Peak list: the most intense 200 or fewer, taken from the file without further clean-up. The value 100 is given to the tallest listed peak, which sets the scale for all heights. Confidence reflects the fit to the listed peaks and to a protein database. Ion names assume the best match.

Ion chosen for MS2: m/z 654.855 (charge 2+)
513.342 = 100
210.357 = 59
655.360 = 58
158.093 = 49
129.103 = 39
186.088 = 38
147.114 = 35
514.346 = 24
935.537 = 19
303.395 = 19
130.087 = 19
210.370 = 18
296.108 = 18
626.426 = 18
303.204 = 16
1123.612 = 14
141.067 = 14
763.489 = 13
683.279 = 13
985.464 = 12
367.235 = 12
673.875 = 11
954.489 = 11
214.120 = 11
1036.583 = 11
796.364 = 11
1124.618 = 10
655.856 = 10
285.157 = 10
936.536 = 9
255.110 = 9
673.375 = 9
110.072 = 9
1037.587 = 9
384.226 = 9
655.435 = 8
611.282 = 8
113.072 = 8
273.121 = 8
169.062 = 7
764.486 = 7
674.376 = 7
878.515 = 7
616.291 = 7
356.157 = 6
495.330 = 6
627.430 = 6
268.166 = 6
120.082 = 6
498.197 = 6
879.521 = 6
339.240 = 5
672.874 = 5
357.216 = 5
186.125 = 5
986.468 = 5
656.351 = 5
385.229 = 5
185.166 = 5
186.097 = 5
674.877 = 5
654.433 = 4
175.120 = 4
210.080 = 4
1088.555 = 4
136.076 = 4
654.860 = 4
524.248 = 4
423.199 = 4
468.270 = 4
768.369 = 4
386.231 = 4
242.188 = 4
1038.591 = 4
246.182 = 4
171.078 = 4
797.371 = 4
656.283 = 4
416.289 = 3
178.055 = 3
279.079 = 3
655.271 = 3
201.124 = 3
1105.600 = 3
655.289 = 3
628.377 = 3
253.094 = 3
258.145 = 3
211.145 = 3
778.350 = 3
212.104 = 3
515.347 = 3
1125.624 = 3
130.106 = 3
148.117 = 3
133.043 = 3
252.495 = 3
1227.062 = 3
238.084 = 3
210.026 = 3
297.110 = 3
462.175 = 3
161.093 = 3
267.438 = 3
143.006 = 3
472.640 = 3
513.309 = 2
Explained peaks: 147.114 y1, 246.182 y2, 303.204 y3, 416.289 y4, 513.342 y5, 626.426 y6, 763.489 y7, 878.515 y8, 935.537 y9, 468.270 y9²⁺, 1036.583 y10, 1123.612 y11, 186.088 b2, 273.121 b3, 683.279 b7, 796.364 b8, 129.103 y1-H2O, 130.087 y1-NH3, 1105.600 y11-H2O, 169.062 b2-NH3, 255.110 b3-H2O, 356.157 b4-H2O, 778.350 b8-H2O, 158.093 a2, 768.369 a8, 211.145 int(IP), 253.094 int(N[Deamidated]H), 268.166 int(PIG), 367.235 int(PIGV), 423.199 int(GN[Deamidated]HI), 110.072 H immonium, 130.106 y1-H2O isotope, 148.117 y1 isotope, 514.346 y5 isotope, 515.347 y5 2nd isotope, 627.430 y6 isotope, 764.486 y7 isotope, 797.371 b8 isotope, 879.521 y8 isotope, 936.536 y9 isotope, 1037.587 y10 isotope, 1038.591 y10 2nd isotope, 1124.618 y11 isotope, 1125.624 y11 2nd isotope
Top hit: NASTGN[Deamidated]HIPIGVK 0.99
Mods: deamidation on N6; Molecular formula: C56H93N17O19; Calculated mass: 1307.6834 Da; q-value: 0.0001; Source protein: 10 kDa heat shock protein, mitochondrial (Dmel\CG11267, Q9VU35); Position in protein: 54-66; Neutral mass: 1307.695 Da; Order taken from the database: N1-A2

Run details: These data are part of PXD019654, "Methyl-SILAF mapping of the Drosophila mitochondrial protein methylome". Species sampled: Drosophila melanogaster. Digestion enzyme: trypsin. Frag. method: HCD.